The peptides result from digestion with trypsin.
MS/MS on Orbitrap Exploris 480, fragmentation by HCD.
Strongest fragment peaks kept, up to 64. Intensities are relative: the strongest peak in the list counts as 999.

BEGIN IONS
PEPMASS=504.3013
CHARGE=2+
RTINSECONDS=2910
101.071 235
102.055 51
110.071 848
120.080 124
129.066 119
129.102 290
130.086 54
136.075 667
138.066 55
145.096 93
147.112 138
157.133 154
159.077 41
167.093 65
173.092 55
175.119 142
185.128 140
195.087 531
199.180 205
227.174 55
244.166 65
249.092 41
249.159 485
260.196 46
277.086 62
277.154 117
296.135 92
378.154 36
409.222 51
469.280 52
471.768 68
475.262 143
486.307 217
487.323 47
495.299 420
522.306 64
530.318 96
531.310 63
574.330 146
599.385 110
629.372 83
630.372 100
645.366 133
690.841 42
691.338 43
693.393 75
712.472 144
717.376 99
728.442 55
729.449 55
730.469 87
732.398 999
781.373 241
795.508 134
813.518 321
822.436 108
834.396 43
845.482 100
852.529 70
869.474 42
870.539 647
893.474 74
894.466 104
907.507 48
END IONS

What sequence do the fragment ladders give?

For the precursor at m/z 504.3013 in charge state 2+, the neutral mass is 1006.588 Da.

y ions, from the C-terminus, starting at water plus a proton (19.018):
y1 175.119: +156.101 = R
y ion 486.307: +311.188 = a gap, left open
y ion 599.385: +113.078 = L/I
y ion 712.472: +113.087 = L/I
y ion 813.518: +101.046 = T
y ion 870.539: +57.021 = G
Remainder from the last y ion to MH+: 137.06 = H

b-ion series, N-terminus onward, starting at 1.007 (a proton):
b2 195.087: +194.080 = maybe G + H; order not shown
b3 296.135: +101.048 = T
b4 409.222: +113.087 = L/I
b5 522.306: +113.084 = L/I

These steps get as far as HGTLL[gap 311.188]R, leaving the gaps open. L = Leu or Ile.

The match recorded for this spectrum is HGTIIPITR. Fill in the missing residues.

The gap of 311.188 is PIT, calculated 311.185.
The whole peptide comes to 1006.592 Da, against 1006.588 measured.

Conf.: high, 99%
Peaks accounted for: H immonium at 110.071, y8 at 870.539, b2 at 195.087, precursor-H2O++ at 495.299, y7 at 813.518, y4 at 486.307, y6 at 712.472, y1 at 175.119, y7-H2O at 795.508, y5 at 599.385, b3 at 296.135, y8-H2O at 852.529, a2 at 167.093, b5 at 522.306, y4-NH3 at 469.280, b4 at 409.222
Another precursor seems to contribute: YLSAVVNSR/2 at m/z 504.78, with b2 at 277.154, y4 at 475.262, y5 at 574.330, y6 at 645.366, y7 at 732.398, y8 at 845.482